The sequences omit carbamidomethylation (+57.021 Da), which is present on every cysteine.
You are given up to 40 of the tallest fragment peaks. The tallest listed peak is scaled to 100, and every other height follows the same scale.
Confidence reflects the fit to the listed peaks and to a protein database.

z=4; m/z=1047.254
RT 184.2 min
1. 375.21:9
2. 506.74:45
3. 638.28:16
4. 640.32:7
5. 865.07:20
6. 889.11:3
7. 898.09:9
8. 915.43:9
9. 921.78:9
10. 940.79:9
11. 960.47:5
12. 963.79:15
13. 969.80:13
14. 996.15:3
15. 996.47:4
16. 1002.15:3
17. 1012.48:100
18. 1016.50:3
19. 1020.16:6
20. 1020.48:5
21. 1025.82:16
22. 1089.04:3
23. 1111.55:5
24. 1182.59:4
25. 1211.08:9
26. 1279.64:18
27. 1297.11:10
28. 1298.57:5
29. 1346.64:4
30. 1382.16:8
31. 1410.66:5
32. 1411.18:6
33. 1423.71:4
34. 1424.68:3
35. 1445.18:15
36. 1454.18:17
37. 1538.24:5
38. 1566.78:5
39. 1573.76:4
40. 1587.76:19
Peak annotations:
y3 375.21
y9^2+ 506.74
int(PPAEQD) 638.28
y12^2+ 640.32
b23^3+ 865.07
b24^3+ 898.09
y8 915.43
b25^3+ 921.78
b26^3+ 940.79
b27^3+ 969.80
y20-H2O^2+ 996.47
b28^3+ 1002.15
y9 1012.48
b29^3+ 1025.82
b19^2+ 1089.04
y10 1111.55
y11 1182.59
b21^2+ 1211.08
y12 1279.64
b23^2+ 1297.11
b24^2+ 1346.64
b25^2+ 1382.16
b26^2+ 1410.66
y14 1423.71
b27-H2O^2+ 1445.18
b27^2+ 1454.18
b29^2+ 1538.24
b14 1566.78
b30^2+ 1587.76
Top hit: (pyro)-QSDELALVRQQLSDMRSHVEDGDVAGSPAVPPAEQDPMK, probability 0.90
Mods: cyclisation to pyroglutamate on the N-terminus | Explained intensity: 87% | Bond coverage: 13 of 38 | Taxon: Mus musculus | Measured neutral mass: 4184.987 Da

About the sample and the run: Sampled organism(s): Mus musculus. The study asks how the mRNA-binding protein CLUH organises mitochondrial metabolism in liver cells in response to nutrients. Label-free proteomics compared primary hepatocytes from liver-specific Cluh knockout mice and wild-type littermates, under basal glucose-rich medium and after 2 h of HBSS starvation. Sample conditions: material: primary hepatocytes; genotype: liver-specific Cluh knockout. Proteolysis: trypsin. The peptide ions were fragmented by HCD; the mass spectrometer was Q Exactive.